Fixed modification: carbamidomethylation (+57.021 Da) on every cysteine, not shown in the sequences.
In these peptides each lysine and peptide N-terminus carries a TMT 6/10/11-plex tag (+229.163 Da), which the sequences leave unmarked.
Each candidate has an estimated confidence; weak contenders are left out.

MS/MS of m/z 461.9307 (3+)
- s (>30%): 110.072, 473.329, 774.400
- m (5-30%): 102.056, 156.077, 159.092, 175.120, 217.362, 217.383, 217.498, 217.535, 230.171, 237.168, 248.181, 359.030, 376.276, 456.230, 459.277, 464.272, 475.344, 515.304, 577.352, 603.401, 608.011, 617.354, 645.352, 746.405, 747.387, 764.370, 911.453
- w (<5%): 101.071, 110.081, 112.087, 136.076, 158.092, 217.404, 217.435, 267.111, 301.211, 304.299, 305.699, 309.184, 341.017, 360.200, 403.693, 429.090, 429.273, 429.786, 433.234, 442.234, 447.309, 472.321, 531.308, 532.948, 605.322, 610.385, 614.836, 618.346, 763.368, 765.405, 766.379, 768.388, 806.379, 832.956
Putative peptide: TQWEHPK (prob. 90%)
Elemental formula: C58[13C]8H100N14[15N]2O16 | Matched intensity: 61% | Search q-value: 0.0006 | Neutral mass: 1382.770 Da
Fragment annotation: 101.071 [immonium Q], 102.056 [immonium E], 110.072 [immonium H], 159.092 [immonium W], 230.171 [whole tag], 237.168 [y2++], 267.111 [internal EH], 305.699 [y3++], 376.276 [y1+], 456.230 [b5++], 459.277 [b2+], 473.329 [y2+], 610.385 [y3+], 617.354 [a3+], 645.352 [b3+], 746.405 [a4+], 774.400 [b4+], 911.453 [b5+]

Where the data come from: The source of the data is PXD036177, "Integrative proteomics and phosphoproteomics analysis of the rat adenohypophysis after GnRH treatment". The analysed material came from Rattus norvegicus. Conditions of this sample: material: adenohypophysis; multiplexed conditions: negative control and GnRH (gonadorelin) treated. Digestion enzyme: trypsin. Instrument = Q Exactive HF; fragmentation = HCD.